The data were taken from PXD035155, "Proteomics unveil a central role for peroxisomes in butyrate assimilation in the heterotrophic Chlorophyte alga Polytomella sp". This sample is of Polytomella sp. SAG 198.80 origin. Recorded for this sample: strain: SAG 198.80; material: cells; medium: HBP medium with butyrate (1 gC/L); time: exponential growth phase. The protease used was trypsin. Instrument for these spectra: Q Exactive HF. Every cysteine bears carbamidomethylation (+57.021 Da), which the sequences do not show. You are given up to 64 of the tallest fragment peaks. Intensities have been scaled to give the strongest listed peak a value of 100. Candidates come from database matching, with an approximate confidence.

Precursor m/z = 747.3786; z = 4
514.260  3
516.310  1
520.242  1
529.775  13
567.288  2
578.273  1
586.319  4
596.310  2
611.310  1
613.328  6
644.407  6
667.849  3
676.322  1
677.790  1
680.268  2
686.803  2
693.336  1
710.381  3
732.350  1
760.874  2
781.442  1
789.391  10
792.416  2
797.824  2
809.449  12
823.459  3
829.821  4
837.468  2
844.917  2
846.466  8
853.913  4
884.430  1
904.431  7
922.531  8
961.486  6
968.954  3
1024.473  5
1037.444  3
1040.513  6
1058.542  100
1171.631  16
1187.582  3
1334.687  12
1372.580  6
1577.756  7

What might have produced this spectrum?
VNDGKVPVIQETEGGEYLPDSDKIVER [0.99]

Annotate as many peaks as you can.
- 1058.542: y9+
- 1171.631: y10+
- 529.775: y9++
- 1334.687: y11+
- 809.449: b8+
- 789.391: y14++
- 846.466: y7+
- 922.531: b9+
- 904.431: y16++
- 1577.756: y14+
- 613.328: b6+
- 644.407: y5+
- 961.486: y8+
- 1024.473: y18-NH3++
- 853.913: y15++
- 586.319: y10++
- 514.260: b5+
- 968.954: y17++
- 1187.582: y21++
- 710.381: b7+
- 667.849: y11++
- 792.416: b8-NH3+
- 760.874: y13++
- 844.917: y15-H2O++
- 516.310: y4+

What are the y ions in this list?
y4, y5, y7, y8, y9, y10, y11, y13, y14, y15, y16, y17 and y21.

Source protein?
GST C-terminal domain-containing protein (PPAR00522_LOCUS1047, A0A7S0UPD7, Polytomella parva), residues 92 to 118.

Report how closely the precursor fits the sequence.
The theoretical m/z is 747.3806, which gives an error of -2.6 ppm.